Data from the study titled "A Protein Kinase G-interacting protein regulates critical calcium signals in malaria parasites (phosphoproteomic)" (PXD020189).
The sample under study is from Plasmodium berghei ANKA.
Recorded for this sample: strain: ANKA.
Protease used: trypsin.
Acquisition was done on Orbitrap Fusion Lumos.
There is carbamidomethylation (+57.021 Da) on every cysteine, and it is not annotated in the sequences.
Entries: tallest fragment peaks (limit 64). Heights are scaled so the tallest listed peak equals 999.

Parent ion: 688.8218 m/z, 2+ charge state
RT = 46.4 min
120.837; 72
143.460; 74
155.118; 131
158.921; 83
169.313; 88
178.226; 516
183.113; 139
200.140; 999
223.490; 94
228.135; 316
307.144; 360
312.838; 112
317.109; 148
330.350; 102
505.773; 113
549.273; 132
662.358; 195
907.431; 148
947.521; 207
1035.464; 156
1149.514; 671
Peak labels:
- 307.144: y2+
- 549.273: y4+
- 662.358: y5+
- 1035.464: y8+
- 1149.514: y9+
- 228.135: b2+
- 200.140: a2+
Top hit: NINEDEIEICK
Confidence: very strong
Mods: only the fixed ones | Theoretical neutral mass: 1375.6289 Da | Mass error: +0.1 ppm | Intensity explained: 58% | Backbone bonds with an ion: 5 of 10 | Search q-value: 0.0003 | Organism: Plasmodium berghei | Measured neutral mass: 1375.629 Da | Order not shown by the fragments: N1-I2, E4-E6, E8-I9, C10-K11